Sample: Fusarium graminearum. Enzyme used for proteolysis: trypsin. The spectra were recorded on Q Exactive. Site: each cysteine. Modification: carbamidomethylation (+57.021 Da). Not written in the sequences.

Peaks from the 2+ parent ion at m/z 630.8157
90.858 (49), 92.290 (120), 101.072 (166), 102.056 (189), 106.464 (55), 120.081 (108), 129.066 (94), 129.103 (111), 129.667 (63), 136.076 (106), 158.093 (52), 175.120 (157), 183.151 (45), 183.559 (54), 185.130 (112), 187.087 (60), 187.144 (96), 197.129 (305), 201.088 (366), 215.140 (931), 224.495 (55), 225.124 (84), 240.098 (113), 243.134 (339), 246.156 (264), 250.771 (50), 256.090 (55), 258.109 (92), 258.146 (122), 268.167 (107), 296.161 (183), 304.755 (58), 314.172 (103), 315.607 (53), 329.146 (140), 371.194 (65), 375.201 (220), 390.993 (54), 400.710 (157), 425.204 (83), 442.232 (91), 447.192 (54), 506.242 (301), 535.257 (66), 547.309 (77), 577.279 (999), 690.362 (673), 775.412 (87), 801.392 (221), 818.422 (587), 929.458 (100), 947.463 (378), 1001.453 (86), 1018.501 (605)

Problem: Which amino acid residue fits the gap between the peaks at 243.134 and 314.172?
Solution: The spacing of 71.038 matches alanine (A), whose residue mass is 71.037.

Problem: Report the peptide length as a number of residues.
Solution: It has 11 residues.

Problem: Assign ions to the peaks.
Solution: y1 +R 175.120 | y2 +A 246.156 | y3 +E 375.201 | y4 +M 506.242 | y5 +A 577.279 | y6 +I 690.362 | y7 +Q 818.422 | y8 +E 947.463 | y9 +A 1018.501 | b2 +EL 243.134 | b3 +A 314.172 | y1-NH3 158.093 | y7-NH3 801.392 | y7-H2O 2+ 400.710 | y8-H2O 929.458 | b2-H2O 225.124 | b3-H2O 296.161 | b4-H2O 425.204 | a1 102.056 | a2 215.140 | int LA 185.130 | int AE 201.088 | int EQ-H2O 240.098 | int EQ 258.109 | int AEQ 329.146 | int EQI 371.194 | int LAEQ 442.232 | imm. Q 101.072

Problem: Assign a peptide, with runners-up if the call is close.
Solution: ELAEQIAMEAR
P(correct): 99%

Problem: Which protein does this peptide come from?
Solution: ATP-dependent RNA helicase (FUG_LOCUS89374, A0A4E9DTW5, Gibberella zeae), residues 498 to 508.